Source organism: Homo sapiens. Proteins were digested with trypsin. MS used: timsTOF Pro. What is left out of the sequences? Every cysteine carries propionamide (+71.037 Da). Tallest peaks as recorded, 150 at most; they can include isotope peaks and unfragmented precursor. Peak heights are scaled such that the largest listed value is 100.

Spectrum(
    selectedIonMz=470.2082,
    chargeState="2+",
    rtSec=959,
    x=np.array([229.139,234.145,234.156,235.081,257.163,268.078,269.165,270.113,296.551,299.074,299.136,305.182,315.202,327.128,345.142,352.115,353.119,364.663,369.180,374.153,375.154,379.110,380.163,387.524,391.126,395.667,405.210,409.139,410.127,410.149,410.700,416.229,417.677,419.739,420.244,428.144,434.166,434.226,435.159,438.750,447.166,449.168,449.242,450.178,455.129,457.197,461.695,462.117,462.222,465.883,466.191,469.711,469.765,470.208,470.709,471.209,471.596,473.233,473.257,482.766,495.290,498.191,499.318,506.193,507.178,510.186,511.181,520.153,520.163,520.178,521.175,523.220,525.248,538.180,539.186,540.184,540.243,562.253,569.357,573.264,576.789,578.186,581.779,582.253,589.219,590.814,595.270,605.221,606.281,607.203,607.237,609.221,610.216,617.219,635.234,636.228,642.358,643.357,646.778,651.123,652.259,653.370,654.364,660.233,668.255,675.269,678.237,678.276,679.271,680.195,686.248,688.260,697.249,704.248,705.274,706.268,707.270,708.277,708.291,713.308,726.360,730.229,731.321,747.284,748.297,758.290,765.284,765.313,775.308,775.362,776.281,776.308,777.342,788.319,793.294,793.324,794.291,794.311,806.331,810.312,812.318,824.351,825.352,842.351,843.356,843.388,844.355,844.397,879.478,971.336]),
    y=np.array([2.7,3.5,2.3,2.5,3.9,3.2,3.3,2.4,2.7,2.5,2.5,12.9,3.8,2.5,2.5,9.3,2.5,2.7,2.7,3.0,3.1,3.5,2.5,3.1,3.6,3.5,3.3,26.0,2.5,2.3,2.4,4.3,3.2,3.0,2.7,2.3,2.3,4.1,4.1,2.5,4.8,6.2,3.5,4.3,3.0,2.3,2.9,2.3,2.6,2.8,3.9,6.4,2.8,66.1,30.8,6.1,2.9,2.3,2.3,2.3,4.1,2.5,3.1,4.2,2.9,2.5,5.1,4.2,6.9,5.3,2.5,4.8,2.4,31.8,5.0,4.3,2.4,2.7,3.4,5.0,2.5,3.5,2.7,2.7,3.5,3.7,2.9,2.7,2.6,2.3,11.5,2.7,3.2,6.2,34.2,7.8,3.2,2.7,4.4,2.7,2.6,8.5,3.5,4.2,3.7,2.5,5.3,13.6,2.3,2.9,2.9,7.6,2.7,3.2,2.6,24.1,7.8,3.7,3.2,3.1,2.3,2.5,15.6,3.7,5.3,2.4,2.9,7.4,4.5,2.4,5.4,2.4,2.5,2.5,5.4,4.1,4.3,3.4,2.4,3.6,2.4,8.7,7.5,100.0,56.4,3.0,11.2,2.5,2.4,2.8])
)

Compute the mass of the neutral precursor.
The value is 938.402 Da, the product of (m/z − 1.00728) and 2.

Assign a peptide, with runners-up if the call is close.
ENFDEASK
Conf.: 85%
Competing matches: none

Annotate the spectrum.
234.145: y2
305.182: y3
434.226: y4
461.695: precursor-NH3++
470.208: precursor++
470.709: precursor++ 13C
471.209: precursor++ 13C2
506.193: b4
607.237: a5
617.219: b5-H2O
635.234: b5
678.276: a6
688.260: b6-H2O
706.268: b6
707.270: b6 13C
708.277: b6 13C2
776.281: b7-NH3
793.294: b7
793.324: y7-NH3
794.291: b7 13C

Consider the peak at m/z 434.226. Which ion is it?
Ion: y4. m/z: 434.226. Corresponds to the last 4 residues (EASK), charge 1+.

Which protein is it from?
Transcription factor BTF3 (BTF3, P20290), residues 195 to 202 (other genes whose proteins hold it: 1).

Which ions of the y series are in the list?
y2, y3 and y4.

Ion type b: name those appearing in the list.
b4, b5, b6 and b7.